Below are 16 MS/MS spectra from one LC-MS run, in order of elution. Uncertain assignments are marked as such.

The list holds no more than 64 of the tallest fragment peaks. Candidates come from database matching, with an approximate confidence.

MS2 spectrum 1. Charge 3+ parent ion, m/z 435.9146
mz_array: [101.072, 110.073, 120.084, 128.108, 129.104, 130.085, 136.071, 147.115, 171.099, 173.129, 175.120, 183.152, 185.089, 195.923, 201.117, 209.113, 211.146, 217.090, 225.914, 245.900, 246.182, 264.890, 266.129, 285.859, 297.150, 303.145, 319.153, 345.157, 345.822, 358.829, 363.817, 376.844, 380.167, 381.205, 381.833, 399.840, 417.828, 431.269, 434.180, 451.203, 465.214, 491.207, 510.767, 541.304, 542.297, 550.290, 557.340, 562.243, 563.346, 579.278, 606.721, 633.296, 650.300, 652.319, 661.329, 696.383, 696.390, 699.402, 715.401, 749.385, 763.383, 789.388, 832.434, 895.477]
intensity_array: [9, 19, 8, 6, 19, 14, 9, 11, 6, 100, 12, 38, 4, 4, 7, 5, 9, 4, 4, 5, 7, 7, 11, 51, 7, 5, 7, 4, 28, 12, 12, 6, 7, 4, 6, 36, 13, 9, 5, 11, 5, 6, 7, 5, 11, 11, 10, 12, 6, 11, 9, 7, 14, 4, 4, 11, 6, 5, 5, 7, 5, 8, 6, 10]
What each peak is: 147.12 = y1, 246.18 = y2, 431.27 = y4, 696.38 = y6, 895.48 = y8, 129.10 = y1-H2O, 130.09 = y1-NH3, 542.30 = y5-NH3, 173.13 = a2, 380.17 = HQN internal, 101.07 = Q immonium, 110.07 = H immonium
Sequence: SLPIAQHQNAVK
Confidence: high
Alternative assignments: none in contention
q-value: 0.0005
Stretches of unproven order: S1-I4, A5-Q6, H7-Q8, N9-A10

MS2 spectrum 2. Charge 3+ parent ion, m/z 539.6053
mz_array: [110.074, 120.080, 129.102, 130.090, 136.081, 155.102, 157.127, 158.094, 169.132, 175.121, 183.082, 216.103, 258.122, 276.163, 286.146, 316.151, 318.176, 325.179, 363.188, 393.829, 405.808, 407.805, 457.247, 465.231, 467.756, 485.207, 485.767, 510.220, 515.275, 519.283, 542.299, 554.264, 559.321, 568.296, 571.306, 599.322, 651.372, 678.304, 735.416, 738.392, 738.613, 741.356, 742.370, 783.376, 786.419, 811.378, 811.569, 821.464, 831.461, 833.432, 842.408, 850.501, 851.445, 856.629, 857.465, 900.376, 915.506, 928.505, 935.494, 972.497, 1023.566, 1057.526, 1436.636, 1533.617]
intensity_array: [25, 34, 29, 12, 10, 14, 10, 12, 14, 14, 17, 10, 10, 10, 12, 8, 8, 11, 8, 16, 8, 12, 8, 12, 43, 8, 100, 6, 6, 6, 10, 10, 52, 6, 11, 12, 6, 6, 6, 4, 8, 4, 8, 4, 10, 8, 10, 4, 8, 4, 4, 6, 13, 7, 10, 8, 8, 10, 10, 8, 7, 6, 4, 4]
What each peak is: 175.12 = y1, 457.25 = y4, 571.31 = y5, 286.15 = y5 2+, 786.42 = y7, 857.47 = y8, 928.51 = y9, 158.09 = y1-NH3, 554.26 = y5-NH3, 1023.57 = y10-H2O
Sequence: M[+15.9949]IDEAIAASKNPNAR
Confidence: high
Alternative assignments: none in contention
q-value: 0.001
Stretches of unproven order: M1-I6, S9-K10, P12-A14

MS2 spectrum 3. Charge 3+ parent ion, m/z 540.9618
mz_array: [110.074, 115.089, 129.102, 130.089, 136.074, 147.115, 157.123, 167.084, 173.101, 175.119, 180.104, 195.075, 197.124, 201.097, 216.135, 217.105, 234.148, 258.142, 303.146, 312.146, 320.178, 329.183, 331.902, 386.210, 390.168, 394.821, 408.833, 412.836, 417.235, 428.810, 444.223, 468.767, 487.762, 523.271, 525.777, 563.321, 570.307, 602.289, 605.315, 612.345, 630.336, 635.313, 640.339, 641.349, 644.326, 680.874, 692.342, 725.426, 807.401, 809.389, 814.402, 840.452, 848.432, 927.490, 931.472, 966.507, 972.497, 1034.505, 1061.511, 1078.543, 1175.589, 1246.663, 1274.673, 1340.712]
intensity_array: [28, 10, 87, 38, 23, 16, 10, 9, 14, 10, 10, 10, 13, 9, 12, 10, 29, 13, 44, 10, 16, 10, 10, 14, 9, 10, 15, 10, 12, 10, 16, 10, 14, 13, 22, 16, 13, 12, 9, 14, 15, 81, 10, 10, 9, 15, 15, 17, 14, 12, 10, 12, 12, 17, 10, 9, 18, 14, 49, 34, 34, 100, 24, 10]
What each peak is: 147.12 = y1, 234.15 = y2, 320.18 = b2, 635.31 = b5, 692.34 = b6, 848.43 = b7, 1078.54 = b9, 1175.59 = b10, 1274.67 = b11, 129.10 = y1-H2O, 130.09 = y1-NH3, 216.14 = y2-H2O, 303.15 = b2-NH3, 931.47 = b8-H2O, 1061.51 = b9-NH3, 1246.66 = a11, 444.22 = GRTE internal, 136.07 = Y immonium
Sequence: YRLSDGRTEPVISK
Confidence: very high
Alternative assignments: none in contention
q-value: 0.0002
Stretches of unproven order: Y1-R2, L3-D5, T8-E9

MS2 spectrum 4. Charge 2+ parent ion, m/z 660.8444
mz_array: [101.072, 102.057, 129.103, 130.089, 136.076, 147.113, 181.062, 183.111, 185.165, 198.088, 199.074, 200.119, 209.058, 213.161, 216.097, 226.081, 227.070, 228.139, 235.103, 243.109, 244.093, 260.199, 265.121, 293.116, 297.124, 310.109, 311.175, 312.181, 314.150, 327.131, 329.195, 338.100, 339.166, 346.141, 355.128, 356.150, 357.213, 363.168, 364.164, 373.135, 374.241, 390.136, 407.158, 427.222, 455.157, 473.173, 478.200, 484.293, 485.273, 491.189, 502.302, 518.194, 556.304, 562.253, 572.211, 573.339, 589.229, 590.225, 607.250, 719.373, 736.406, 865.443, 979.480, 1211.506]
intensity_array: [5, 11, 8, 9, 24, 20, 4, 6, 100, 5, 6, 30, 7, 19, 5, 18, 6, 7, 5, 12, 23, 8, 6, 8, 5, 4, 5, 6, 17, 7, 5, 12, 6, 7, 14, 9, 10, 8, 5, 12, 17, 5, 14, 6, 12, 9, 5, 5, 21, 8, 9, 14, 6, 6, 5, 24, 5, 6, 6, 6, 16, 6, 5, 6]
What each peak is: 147.11 = y1, 260.20 = y2, 374.24 = y3, 502.30 = y4, 573.34 = y5, 736.41 = y6, 865.44 = y7, 979.48 = y8, 213.16 = b2, 129.10 = y1-H2O, 357.21 = y3-NH3, 484.29 = y4-H2O, 485.27 = y4-NH3, 556.30 = y5-NH3, 719.37 = y6-NH3, 185.17 = a2, 216.10 = EN-CO internal, 226.08 = EN-H2O internal, 243.11 = QN internal, 244.09 = EN internal, 265.12 = EY-CO internal, 293.12 = EY internal, 314.15 = AQN internal, 355.13 = ENE-H2O internal, 363.17 = YAQ internal, 373.14 = ENE internal, 407.16 = NEY internal, 101.07 = Q immonium, 102.06 = E immonium, 136.08 = Y immonium
Sequence: LVENEYAQNIK
Confidence: very high
Alternative assignments: none in contention
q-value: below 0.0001
Stretches of unproven order: L1-V2

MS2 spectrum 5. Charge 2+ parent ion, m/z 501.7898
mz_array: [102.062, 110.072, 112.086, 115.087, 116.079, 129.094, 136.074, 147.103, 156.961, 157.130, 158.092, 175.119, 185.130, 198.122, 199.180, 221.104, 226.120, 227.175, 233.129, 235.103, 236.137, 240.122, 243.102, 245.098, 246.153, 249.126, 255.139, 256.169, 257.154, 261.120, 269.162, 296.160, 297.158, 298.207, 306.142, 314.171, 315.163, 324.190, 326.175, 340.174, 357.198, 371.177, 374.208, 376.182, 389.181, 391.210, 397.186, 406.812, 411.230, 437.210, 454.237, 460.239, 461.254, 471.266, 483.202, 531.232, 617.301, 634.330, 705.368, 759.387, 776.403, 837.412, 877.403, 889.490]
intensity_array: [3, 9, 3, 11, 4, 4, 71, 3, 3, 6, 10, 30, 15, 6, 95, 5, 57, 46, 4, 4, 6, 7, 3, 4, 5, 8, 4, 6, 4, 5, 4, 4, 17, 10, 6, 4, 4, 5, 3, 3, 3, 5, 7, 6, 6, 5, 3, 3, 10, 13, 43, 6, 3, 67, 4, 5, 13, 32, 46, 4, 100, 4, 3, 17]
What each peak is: 175.12 = y1, 246.15 = y2, 374.21 = y3, 471.27 = y4, 236.14 = y4 2+, 634.33 = y5, 705.37 = y6, 776.40 = y7, 889.49 = y8, 227.18 = b2, 298.21 = b3, 158.09 = y1-NH3, 454.24 = y4-NH3, 617.30 = y5-NH3, 759.39 = y7-NH3, 199.18 = a2, 185.13 = LA internal, 198.12 = PQ-CO internal, 226.12 = PQ internal, 297.16 = PQA internal, 306.14 = AAY internal, 389.18 = YPQ internal, 112.09 = R-NH3 immonium, 136.07 = Y immonium
Sequence: LLAAYPQAR
Confidence: very high
Alternative assignments: none in contention
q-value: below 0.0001
Stretches of unproven order: none

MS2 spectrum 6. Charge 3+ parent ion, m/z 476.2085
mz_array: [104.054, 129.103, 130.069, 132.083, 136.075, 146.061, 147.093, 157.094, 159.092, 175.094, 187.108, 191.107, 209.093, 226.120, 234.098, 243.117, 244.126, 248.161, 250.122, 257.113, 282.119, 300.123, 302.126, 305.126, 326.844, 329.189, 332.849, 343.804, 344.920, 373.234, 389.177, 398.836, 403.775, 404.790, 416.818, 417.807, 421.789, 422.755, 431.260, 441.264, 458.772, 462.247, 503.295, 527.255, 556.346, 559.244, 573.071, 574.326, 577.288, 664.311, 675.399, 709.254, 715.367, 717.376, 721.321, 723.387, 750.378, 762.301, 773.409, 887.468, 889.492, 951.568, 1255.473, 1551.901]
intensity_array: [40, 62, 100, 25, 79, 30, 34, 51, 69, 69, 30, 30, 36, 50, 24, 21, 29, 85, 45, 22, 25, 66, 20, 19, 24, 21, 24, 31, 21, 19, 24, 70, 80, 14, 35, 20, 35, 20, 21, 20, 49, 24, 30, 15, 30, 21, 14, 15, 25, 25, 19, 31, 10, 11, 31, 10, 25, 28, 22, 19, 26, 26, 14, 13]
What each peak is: 248.16 = y2, 462.25 = y4, 577.29 = y5, 664.31 = y6, 129.10 = y1-H2O, 250.12 = a2, 136.08 = Y immonium, 159.09 = W immonium
Sequence: NYPSDWSDVDTK
Confidence: high
Alternative assignments: none in contention
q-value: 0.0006
Stretches of unproven order: N1-W6, V9-D10, T11-K12

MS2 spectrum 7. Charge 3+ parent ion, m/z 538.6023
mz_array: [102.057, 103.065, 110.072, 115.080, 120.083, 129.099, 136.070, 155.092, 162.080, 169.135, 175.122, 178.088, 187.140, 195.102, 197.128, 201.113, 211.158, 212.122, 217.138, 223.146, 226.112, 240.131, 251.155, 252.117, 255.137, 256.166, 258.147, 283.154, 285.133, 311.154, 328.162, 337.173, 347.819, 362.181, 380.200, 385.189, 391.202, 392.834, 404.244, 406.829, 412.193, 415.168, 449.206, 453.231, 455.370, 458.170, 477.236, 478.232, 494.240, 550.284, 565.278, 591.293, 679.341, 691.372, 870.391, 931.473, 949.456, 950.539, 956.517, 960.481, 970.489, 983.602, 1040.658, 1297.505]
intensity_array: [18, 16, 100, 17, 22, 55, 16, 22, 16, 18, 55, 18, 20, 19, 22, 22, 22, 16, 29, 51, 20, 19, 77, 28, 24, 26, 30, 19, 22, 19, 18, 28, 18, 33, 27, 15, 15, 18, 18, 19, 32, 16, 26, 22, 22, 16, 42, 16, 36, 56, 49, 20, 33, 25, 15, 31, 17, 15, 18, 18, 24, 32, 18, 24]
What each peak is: 477.24 = y5, 691.37 = y7, 251.16 = b2, 380.20 = b3, 494.24 = b4, 565.28 = b5, 258.15 = y2-H2O, 362.18 = b3-H2O, 453.23 = b8-H2O 2+, 102.06 = E immonium, 110.07 = H immonium, 120.08 = F immonium
Sequence: HLENANPFTLSGGEK
Confidence: high
Alternative assignments: none in contention
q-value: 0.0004
Stretches of unproven order: H1-L2, N6-F8, T9-L10, S11-K15

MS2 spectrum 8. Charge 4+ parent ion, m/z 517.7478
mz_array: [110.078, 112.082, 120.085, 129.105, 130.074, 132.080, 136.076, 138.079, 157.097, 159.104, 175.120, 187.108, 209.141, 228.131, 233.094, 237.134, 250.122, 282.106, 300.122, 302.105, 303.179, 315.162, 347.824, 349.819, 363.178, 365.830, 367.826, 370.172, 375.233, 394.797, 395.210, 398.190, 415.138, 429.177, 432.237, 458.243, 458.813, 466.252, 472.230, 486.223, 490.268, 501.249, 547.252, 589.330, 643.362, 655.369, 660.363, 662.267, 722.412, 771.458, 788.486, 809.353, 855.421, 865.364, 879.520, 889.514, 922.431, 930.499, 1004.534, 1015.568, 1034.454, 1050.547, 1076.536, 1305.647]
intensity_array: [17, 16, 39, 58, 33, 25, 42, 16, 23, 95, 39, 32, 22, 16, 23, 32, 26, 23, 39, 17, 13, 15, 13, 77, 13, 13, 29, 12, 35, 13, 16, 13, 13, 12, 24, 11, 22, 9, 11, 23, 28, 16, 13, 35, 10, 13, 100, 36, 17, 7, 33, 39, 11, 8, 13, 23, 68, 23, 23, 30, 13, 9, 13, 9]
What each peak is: 175.12 = y1, 375.23 = y3, 490.27 = y4, 589.33 = y5, 660.36 = y6, 889.51 = y8, 1004.53 = y9, 1305.65 = y12, 250.12 = a2, 136.08 = Y immonium
Sequence: NYPSDWSDVDTKAVDTVR
Confidence: high
Alternative assignments: none in contention
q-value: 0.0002
Stretches of unproven order: N1-W6, S7-V9, T11-K12, T16-V17

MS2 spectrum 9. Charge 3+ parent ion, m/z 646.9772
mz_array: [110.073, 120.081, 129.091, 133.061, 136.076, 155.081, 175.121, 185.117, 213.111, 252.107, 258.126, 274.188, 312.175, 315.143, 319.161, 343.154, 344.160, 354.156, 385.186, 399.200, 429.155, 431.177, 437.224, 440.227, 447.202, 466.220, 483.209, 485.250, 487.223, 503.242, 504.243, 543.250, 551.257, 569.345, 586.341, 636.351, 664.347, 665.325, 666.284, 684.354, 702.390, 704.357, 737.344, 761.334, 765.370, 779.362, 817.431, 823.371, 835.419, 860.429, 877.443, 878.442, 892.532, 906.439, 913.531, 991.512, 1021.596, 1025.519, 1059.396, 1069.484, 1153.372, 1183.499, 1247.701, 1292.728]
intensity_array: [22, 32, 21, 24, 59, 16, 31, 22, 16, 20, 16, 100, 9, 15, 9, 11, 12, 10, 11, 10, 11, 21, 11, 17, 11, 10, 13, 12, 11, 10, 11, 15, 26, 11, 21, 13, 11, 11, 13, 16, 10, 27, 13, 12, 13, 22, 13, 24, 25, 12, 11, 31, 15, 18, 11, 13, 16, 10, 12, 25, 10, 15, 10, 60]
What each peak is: 175.12 = y1, 274.19 = y2, 504.24 = y4, 704.36 = y6, 906.44 = y8, 487.22 = y4-NH3, 431.18 = SIDD internal, 136.08 = Y immonium
Sequence: AAGASVDQAVYAMSIDDVR
Confidence: high
Alternative assignments: none in contention
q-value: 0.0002
Stretches of unproven order: A1-Y11, A12-M13, S14-I15

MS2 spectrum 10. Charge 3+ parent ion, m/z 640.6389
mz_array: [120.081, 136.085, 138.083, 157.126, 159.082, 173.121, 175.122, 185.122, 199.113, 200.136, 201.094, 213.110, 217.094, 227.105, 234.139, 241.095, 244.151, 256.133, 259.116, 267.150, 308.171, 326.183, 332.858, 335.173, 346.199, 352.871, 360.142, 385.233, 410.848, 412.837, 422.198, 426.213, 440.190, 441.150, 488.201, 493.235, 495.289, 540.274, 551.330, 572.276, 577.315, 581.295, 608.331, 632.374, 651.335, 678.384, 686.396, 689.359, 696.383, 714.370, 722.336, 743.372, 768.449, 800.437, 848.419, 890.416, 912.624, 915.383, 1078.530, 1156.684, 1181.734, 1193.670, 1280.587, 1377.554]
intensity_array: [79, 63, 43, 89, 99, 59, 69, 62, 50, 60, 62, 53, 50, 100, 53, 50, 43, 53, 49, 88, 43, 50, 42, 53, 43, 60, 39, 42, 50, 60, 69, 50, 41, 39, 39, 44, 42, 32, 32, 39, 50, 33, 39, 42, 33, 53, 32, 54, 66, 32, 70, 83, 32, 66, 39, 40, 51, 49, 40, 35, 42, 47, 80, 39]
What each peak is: 335.17 = y3, 493.24 = y5, 722.34 = y8, 915.38 = b8
Sequence: IAEEMDPEVLAAASASGMK
Confidence: low
Alternative assignments: none in contention

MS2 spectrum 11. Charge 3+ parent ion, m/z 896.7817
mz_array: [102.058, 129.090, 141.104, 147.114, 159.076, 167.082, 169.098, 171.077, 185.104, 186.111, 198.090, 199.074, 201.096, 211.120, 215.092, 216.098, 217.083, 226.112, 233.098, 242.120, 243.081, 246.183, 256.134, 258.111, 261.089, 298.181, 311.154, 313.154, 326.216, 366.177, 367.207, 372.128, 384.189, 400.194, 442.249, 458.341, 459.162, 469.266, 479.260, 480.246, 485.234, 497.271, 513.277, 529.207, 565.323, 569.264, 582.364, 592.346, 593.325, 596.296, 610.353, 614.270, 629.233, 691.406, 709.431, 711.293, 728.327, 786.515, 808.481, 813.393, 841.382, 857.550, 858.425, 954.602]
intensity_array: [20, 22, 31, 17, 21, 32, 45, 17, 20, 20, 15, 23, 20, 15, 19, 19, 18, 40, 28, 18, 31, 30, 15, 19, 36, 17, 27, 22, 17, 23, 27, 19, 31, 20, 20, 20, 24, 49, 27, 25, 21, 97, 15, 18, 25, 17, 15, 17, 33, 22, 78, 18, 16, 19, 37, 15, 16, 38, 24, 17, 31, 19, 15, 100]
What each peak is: 147.11 = y1, 246.18 = y2, 458.34 = y4, 786.52 = y8, 857.55 = y9, 954.60 = y10, 691.41 = y14 2+, 261.09 = b2, 582.36 = y12-H2O 2+, 243.08 = b2-H2O, 372.13 = b3-H2O, 459.16 = b4-H2O, 233.10 = a2, 198.09 = AGS-H2O internal, 216.10 = AGS internal, 258.11 = GAE internal, 313.15 = PAGS internal, 384.19 = PAGSA internal, 497.27 = PAGSAL internal
Sequence: EMESSTGTAPASTGAENLPAGSALLVVK
Confidence: high
Alternative assignments: none in contention
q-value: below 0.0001
Stretches of unproven order: E1-M2, E3-G14, A15-L18, G21-L24, L25-V26

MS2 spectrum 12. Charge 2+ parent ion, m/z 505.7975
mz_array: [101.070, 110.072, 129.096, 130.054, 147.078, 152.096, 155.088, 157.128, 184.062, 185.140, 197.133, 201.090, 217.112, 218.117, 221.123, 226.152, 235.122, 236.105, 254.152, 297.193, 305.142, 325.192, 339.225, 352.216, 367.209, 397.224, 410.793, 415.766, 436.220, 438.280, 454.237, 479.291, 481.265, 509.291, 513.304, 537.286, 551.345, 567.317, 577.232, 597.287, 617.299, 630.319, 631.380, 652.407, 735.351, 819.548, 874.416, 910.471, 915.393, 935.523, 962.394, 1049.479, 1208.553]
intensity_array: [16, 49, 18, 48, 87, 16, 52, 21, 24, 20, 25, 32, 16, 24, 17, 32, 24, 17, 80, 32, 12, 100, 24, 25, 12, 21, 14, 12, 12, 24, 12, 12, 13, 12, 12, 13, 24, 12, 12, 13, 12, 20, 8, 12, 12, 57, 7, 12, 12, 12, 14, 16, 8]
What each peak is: 147.08 = y1, 218.12 = y2, 567.32 = b6, 201.09 = y2-NH3, 101.07 = Q immonium
Sequence: ELPGVAILAQ
Confidence: high
Alternative assignments: none in contention
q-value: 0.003
Stretches of unproven order: E1-A6

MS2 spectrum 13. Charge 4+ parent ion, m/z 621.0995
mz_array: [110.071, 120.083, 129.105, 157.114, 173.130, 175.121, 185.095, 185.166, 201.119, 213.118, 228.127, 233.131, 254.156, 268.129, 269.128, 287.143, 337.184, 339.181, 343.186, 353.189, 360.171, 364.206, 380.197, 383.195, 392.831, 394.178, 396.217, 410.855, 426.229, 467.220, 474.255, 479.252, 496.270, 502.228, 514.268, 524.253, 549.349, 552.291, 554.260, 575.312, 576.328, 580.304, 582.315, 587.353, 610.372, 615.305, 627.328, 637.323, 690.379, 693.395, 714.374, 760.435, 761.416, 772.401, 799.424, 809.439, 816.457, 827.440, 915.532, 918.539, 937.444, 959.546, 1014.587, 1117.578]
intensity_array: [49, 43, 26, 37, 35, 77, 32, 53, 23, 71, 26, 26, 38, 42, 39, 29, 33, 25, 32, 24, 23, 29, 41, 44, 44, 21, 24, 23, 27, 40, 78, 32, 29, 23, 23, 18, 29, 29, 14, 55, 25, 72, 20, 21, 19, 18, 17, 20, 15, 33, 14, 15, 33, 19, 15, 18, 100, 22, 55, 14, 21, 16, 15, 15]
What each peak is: 549.35 = y5, 761.42 = y7, 467.22 = b4, 580.30 = b5, 693.40 = b6, 918.54 = b8, 173.13 = a2, 110.07 = H immonium, 120.08 = F immonium
Sequence: TVEHLLKPSTLPYQLPDFAAIK
Confidence: high
Alternative assignments: none in contention
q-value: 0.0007
Stretches of unproven order: T1-H4, K7-P8, S9-L15, P16-D17, F18-K22

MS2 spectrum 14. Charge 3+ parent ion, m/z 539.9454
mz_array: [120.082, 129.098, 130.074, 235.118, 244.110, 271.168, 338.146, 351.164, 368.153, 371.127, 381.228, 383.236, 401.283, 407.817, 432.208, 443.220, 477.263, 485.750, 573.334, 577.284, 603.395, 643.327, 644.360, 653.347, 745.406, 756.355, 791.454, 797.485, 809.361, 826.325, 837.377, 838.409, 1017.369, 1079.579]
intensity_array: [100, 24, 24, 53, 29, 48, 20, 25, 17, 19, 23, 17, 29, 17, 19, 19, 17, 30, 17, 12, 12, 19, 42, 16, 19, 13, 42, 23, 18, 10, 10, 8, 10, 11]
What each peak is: 401.28 = y3, 573.33 = y5, 644.36 = y6, 791.45 = y7, 120.08 = F immonium
Sequence: AGAGGEEAALFAGDLLR
Confidence: high
Alternative assignments: none in contention
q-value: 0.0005
Stretches of unproven order: A1-L10, G13-D14, L15-R17

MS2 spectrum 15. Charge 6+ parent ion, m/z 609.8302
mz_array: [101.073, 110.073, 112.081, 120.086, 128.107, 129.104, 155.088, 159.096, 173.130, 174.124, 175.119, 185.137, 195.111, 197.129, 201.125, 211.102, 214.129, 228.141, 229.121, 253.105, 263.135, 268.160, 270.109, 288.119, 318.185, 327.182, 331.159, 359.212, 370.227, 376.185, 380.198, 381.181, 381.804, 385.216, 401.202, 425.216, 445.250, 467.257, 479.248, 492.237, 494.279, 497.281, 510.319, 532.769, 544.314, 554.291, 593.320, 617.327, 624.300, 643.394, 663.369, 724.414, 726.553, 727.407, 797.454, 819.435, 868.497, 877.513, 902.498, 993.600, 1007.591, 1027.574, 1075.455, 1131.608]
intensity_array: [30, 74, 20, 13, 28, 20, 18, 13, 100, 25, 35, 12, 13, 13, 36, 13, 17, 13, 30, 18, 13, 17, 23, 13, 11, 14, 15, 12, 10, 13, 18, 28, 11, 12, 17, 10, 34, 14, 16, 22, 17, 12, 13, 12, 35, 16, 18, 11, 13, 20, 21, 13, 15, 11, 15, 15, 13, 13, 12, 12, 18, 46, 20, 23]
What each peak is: 175.12 = y1, 445.25 = y4, 544.31 = y5, 643.39 = y6, 1007.59 = y10, 201.13 = b2, 173.13 = a2, 270.11 = DTA-H2O internal, 288.12 = DTA internal, 401.20 = LDTA internal, 110.07 = H immonium
Sequence: TVLDTALLHEVIAGHDAFDATSVNRPVAPVVQAAR
Confidence: low
Alternative assignments: none in contention

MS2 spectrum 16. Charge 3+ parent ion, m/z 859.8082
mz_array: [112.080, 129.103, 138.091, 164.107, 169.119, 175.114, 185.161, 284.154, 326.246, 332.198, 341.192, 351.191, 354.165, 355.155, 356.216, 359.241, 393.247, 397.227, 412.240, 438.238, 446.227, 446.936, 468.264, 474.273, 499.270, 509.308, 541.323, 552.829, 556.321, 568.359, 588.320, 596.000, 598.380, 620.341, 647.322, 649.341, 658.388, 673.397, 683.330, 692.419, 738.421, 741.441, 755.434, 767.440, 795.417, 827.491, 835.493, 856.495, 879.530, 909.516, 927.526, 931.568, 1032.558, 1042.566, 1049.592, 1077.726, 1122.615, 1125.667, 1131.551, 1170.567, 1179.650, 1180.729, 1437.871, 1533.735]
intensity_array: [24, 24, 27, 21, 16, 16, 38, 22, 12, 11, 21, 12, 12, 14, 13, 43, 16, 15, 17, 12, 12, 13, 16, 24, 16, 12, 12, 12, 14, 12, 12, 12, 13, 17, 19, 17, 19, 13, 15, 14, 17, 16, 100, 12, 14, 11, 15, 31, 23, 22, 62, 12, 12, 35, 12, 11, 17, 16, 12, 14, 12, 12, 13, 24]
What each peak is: 359.24 = y3, 474.27 = y4, 658.39 = y6, 755.43 = y7, 856.50 = y8, 927.53 = y9, 1042.57 = y10, 326.25 = b3, 738.42 = y7-NH3, 909.52 = y9-H2O
Sequence: VILGSPVSGVAAEELIDATPAIDAIR
Confidence: high
Alternative assignments: none in contention
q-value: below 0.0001
Stretches of unproven order: V1-L3, G4-I16, A21-I22, A24-R26

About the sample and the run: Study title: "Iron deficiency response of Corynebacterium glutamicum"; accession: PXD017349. The sample analysed here came from Corynebacterium glutamicum ATCC 13032. Recorded for this sample: strain: ATCC 13032; genotype: wild type; material: cells; medium: glucose minimal medium; time: late exponential phase; treatment: regular iron; dose: 36 µM iron. Digestion: trypsin. Note that the instrument was TripleTOF 6600.